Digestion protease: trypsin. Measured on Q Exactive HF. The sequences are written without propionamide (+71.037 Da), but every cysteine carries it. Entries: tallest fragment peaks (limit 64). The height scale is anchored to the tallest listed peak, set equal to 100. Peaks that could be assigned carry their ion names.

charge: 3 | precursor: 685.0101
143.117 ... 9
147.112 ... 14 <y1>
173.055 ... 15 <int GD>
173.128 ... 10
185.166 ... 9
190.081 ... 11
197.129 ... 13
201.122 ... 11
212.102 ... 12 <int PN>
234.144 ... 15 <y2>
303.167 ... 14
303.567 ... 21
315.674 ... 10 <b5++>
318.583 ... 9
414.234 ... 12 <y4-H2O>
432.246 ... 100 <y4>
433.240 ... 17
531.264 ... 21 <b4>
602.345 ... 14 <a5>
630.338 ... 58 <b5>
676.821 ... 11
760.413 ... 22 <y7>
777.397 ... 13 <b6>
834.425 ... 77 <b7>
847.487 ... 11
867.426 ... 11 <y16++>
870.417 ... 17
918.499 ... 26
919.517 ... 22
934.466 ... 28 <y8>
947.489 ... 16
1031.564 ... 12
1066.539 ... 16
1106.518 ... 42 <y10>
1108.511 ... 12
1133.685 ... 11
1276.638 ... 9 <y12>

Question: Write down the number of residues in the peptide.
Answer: Peptide length = 18 residues.

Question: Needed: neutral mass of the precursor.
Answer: The calculation (m/z − 1.00728) × 3 returns 2052.008 Da.

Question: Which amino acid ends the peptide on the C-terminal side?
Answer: It is lysine (K).

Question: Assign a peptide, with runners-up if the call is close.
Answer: RYPNVFGIGDCTNLPTSK
Est. probability: 0.99

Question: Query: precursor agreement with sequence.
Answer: Error in ppm: -0.7 (calculated m/z 685.0106).

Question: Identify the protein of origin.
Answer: Sulfide:quinone oxidoreductase, mitochondrial (SQOR, F1MKF8), residues 327 to 344 (shared; other genes: 1).

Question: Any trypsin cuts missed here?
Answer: 1, namely after R1.